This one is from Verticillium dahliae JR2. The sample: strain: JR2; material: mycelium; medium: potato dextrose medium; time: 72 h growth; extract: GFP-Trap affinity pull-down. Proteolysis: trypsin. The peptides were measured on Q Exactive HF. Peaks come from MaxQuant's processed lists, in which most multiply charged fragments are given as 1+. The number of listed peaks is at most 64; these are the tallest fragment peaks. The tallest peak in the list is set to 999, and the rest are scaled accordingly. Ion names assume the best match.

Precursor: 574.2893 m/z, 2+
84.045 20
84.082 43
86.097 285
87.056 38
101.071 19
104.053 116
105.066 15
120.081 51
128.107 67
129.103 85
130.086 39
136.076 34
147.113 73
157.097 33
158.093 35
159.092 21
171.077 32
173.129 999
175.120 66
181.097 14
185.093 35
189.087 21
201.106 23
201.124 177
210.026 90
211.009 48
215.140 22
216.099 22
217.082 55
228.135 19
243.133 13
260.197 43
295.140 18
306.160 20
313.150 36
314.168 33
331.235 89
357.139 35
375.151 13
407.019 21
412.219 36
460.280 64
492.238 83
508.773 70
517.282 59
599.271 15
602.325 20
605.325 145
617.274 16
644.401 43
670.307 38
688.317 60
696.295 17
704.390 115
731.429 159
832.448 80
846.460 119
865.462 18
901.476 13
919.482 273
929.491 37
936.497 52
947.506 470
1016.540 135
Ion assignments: 175.120 is y1 +R, 306.160 is y2 +M, 492.238 is y3 +W, 605.325 is y4 +L, 704.390 is y5 +V, 832.448 is y6 +Q, 919.482 is y7 +S, 1016.540 is y8 +P, 508.773 is y8^2, 158.093 is y1-NH3, 901.476 is y7-H2O, 201.106 is a2, 295.140 is internal-PSQ-H2O, 313.150 is internal-PSQ, 412.219 is internal-PSQV, 84.045 is imm Q-NH3, 86.097 is imm L/I, 101.071 is imm Q, 104.053 is imm M, 159.092 is imm W
Peptide call: MPSQVLWMR - 0.99
Calculated mass: 1146.5678 Da
Explained intensity: 32%
Bond coverage: 8 of 8
Source protein: Ribosomal protein L19 (BJF96_g989, A0A2J8CFP4)
Position in protein: 103-111
Measured neutral mass: 1146.564 Da
Order not shown by the fragments: none